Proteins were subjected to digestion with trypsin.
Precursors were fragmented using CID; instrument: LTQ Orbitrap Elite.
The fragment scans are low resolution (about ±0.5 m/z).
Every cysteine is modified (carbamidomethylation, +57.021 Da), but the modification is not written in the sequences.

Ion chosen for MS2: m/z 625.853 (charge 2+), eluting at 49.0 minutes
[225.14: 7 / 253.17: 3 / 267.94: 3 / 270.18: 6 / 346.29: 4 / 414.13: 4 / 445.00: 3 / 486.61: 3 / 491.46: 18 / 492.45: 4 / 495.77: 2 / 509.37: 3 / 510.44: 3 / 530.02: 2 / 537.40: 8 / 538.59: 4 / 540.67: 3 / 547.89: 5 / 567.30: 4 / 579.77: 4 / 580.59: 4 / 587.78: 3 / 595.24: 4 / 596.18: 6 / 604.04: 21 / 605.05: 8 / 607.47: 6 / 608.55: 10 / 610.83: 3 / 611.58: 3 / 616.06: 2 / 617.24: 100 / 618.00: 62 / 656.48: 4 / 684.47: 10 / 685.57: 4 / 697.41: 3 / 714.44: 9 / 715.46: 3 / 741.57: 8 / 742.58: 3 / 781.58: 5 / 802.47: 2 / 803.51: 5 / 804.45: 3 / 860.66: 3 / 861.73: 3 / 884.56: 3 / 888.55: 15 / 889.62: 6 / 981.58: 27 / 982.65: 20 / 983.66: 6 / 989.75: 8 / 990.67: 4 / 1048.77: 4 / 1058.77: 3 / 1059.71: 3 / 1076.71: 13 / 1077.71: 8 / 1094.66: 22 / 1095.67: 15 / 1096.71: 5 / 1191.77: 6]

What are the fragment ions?
mz,ion
567.30,y5
714.44,y6
884.56,y7
981.58,y8
491.46,y8^2+
1094.66,y9
547.89,y9^2+
270.18,b2
537.40,b4
684.47,b5
741.57,b6
888.55,b7
989.75,b8
1076.71,b9
346.29,y3-NH3
697.41,y6-NH3
253.17,b2-NH3
509.37,a4
656.48,a5
617.24,p-H2O^2+
538.59,b4 M+1
685.57,b5 M+1
715.46,y6 M+1
742.58,b6 M+1
889.62,b7 M+1
982.65,y8 M+1
990.67,b8 M+1
1095.67,y9 M+1

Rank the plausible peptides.
1. RLPK(ac)FGFTSR, probability 0.99

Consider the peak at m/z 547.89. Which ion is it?
Identity of m/z 547.89: y9^2+ - the last 9 residues (LPKFGFTSR), charge 2+.

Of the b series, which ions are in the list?
b2, b4, b5, b6, b7, b8 and b9.

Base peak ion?
The ion observed at m/z 617.24 is p-H2O^2+. It represents the whole peptide after loss of water.

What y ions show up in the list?
y5, y6, y7, y8 and y9.